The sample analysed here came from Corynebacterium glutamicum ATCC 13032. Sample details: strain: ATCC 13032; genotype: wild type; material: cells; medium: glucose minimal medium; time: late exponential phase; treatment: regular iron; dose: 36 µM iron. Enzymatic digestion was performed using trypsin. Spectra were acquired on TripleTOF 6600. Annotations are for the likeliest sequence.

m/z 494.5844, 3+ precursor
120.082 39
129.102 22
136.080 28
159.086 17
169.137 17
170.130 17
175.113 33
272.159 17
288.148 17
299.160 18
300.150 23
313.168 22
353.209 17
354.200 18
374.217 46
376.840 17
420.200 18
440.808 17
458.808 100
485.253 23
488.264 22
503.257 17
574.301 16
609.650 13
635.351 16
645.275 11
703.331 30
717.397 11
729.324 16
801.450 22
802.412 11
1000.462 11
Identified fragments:
mz,ion
374.217,y4
503.257,y5
574.301,y6
703.331,y7
802.412,y8
485.253,y5-H2O
120.082,F immonium
Assignment: SFNAIFVEAEAAGR - 0.90
PTMs: none; Molecular formula: C66H100N18O21; Calculated mass: 1480.7310 Da; Measured neutral mass: 1480.731 Da; Order taken from the database: S1-F6, A11-R14